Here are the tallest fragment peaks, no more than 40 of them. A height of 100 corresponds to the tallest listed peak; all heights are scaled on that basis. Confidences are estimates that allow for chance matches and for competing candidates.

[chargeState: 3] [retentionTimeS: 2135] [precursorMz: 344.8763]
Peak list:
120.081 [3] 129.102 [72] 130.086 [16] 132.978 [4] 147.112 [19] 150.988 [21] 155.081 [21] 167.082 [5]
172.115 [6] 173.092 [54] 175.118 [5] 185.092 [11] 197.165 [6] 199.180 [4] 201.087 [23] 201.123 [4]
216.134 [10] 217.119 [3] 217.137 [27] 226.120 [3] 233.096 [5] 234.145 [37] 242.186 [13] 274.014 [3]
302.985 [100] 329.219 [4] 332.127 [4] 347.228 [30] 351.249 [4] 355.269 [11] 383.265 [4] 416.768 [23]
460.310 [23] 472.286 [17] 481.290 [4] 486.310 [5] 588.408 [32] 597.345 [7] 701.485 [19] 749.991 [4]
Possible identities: {"AEMLKIISK": "very strong"}
Modified residues: none | Formula: C46H85N11O13S | Theoretical neutral mass: 1031.6049 Da | Precursor error: +2.1 ppm | Backbone bonds with an ion: 8 of 8 | Source protein: Melanoma-associated antigen B4 (MAGEB4, O15481) | Measured neutral mass: 1031.607 Da | Stretches of unproven order: none
Ion assignments: 147.112 = y1 | 234.145 = y2 | 347.228 = y3 | 460.310 = y4 | 588.408 = y5 | 701.485 = y6 | 351.249 = y6(2+) | 416.768 = y7(2+) | 481.290 = y8(2+) | 201.087 = b2 | 332.127 = b3 | 129.102 = y1-18 | 130.086 = y1-17 | 216.134 = y2-18 | 217.119 = y2-17 | 329.219 = y3-18 | 472.286 = y8-18(2+) | 173.092 = a2 | 201.123 = int IS | 242.186 = int LK | 355.269 = int LKI | 486.310 = int MLKI

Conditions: Taxon: Homo sapiens. The digesting enzyme was trypsin. Precursor fragmentation: HCD.